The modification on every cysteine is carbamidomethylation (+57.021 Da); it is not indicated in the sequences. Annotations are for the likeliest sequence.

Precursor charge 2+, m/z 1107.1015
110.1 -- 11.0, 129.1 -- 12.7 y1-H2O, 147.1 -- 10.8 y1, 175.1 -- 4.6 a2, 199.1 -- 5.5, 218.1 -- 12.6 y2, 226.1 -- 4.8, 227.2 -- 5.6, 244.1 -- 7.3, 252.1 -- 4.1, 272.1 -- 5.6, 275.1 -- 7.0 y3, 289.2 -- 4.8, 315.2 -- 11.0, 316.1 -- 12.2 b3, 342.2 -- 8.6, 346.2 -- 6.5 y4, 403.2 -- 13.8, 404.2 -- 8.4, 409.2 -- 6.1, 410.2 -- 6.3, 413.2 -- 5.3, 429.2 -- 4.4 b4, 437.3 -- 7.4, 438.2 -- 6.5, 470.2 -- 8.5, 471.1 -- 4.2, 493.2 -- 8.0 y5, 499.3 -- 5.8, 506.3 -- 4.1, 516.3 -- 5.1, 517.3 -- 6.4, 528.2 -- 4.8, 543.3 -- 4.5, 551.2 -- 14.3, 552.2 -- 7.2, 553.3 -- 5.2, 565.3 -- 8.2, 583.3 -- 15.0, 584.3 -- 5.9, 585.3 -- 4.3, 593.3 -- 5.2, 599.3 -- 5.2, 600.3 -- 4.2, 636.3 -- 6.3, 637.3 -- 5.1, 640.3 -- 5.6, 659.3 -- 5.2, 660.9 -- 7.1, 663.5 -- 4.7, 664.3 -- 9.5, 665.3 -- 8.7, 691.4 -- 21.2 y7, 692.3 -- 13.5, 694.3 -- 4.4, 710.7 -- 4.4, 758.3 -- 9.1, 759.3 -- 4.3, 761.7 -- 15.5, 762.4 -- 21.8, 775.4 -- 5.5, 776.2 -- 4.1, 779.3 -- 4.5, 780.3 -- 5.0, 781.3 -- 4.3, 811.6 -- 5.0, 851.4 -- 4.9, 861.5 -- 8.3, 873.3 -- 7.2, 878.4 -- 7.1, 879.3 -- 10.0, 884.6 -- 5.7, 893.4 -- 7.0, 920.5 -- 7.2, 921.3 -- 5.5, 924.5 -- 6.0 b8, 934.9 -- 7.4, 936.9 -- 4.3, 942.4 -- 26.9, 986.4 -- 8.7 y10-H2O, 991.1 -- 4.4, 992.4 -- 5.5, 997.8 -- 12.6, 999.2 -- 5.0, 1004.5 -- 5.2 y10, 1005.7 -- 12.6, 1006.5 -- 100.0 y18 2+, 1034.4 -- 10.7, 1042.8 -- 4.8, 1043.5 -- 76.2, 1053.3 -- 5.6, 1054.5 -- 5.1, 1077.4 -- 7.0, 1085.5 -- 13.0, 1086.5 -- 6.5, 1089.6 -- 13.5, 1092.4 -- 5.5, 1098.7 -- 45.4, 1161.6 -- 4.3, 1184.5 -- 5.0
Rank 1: SDLLPLREERPTDVVFAGAK 99%
Elemental formula: C98H161N27O31; Monoisotopic mass: 2212.1852 Da; Error: +1.5 ppm; Cleavages seen: 11 of 19; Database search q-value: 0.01; Residues the ladder does not order: S1-D2, P5-E8, E9-R10, P11-D13

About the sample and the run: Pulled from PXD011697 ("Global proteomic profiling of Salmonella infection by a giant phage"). Sample species: Salmonella phage SPN3US. Sample details: material: cells; medium: M9CA medium with glucose. Cleavage enzyme: trypsin. Data acquired on Orbitrap Fusion Lumos. Fragment m/z values are accurate only to about 0.5.